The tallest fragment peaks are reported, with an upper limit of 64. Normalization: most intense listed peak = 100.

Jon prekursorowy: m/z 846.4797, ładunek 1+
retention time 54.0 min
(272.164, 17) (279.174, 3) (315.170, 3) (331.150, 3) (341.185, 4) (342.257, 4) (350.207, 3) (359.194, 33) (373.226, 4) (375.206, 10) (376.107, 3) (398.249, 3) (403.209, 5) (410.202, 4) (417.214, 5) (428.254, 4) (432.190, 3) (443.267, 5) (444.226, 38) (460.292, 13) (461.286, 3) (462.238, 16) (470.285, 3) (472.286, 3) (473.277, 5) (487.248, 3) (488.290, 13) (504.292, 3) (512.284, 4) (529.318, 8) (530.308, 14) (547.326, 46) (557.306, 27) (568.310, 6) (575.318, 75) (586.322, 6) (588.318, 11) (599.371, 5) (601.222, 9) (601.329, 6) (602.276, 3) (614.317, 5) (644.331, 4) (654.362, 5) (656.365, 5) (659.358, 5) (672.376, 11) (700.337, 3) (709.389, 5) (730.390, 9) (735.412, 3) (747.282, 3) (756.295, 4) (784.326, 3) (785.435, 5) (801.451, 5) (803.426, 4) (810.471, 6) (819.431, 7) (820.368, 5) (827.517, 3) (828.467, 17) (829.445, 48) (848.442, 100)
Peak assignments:
575.318: b6+
829.445: parent-NH3+
547.326: a6+
359.194: y4+
557.306: b6-H2O+
828.467: parent-H2O+
272.164: y3+
488.290: b5+
460.292: a5+
672.376: b7+
375.206: b4+
586.322: y7+
568.310: y7-H2O+
654.362: b7-H2O+
341.185: y4-H2O+
472.286: y5+
315.170: internal GGLS
470.285: b5-H2O+
Call: FLGGLSPGV, near certain, 99%
Calculated mass: 845.4647 Da | Share of listed intensity explained: 48% | Bonds covered: 5 of 8 | From protein: General transcription factor IIH subunit 4 (GTF2H4, Q92759) | Location: 22-30

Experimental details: Sample source (organism): Homo sapiens. Sample details: material: pancreatic islets; clinical group: non-diabetic donor; treatment: none (untreated); extract: HLA class I-bound peptides (W6/32 immunoprecipitation). Protease digestion: not performed. The instrument used was timsTOF SCP.